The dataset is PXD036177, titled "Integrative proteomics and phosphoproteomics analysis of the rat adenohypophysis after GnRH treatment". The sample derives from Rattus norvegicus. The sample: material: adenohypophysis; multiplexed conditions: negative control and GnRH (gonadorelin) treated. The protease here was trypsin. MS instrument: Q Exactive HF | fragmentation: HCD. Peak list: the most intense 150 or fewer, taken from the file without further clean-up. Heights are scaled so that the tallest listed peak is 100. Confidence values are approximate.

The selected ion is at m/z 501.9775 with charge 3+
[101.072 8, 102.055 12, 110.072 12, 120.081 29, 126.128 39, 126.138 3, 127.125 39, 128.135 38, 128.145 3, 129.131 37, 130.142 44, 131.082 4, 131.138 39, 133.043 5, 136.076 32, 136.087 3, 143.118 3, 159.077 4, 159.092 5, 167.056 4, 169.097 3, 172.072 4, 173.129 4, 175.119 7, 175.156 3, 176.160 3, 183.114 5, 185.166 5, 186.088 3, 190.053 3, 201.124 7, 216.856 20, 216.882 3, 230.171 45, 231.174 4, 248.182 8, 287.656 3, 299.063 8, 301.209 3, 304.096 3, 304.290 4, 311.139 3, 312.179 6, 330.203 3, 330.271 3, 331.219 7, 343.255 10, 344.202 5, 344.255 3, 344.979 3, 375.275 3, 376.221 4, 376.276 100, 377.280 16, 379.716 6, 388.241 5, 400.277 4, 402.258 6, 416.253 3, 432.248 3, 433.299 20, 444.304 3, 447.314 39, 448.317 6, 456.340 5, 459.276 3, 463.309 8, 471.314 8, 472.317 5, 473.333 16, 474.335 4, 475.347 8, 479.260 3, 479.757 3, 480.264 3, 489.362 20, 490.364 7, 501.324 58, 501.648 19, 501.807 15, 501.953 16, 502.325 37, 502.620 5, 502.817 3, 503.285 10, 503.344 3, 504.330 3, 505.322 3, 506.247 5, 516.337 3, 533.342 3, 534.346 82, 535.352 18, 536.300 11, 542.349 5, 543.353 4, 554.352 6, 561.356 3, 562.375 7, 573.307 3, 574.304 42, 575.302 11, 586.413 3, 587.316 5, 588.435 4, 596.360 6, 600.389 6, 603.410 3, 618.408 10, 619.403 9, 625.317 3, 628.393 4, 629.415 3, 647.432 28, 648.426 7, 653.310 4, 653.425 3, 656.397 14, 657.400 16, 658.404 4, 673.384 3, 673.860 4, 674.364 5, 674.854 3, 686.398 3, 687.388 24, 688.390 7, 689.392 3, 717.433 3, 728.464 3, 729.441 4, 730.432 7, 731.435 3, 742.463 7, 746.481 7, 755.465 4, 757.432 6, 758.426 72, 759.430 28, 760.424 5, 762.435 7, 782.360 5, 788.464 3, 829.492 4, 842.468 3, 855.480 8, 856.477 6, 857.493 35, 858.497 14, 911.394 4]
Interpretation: [TMT6plex]-TQDIAVISAK[TMT6plex] (99%)
PTMs: a TMT 6/10/11-plex tag on the N-terminus and a TMT 6/10/11-plex tag on K10 | Protein: Conserved oligomeric Golgi complex subunit 7 (Cog7, Q3T1G7) | Protein positions: 144-153 | Species: Rattus norvegicus | Residues whose order the peaks leave open: none
Matched peaks: 101.072: Q immonium | 126.128: reporter | 127.125: reporter | 128.135: reporter | 129.131: reporter | 130.142: reporter | 131.082: internal SA-CO | 131.138: reporter | 159.077: internal SA | 173.129: internal IS-CO | 183.114: internal IS-H2O | 201.124: internal IS | 230.171: whole tag | 231.174: whole tag 13C | 331.219: b1 | 376.276: y1 | 377.280: y1 13C | 447.314: y2 | 448.317: y2 13C | 459.276: b2 | 516.337: y3-H2O | 534.346: y3 | 535.352: y3 13C | 574.304: b3 | 575.302: b3 13C | 629.415: y4-H2O | 647.432: y4 | 687.388: b4 | 688.390: b4 13C | 689.392: b4 13C2 | 730.432: a5 | 731.435: a5 13C | 758.426: b5 | 759.430: b5 13C | 857.493: b6 | 858.497: b6 13C
Probably mixed in: [TMT6plex]-LQANVQELK[TMT6plex], 3+, precursor 500.98. Ions: 471.314: b2 | 489.362: y2 | 542.349: b3 | 618.408: y3 | 656.397: b4 | 755.465: b5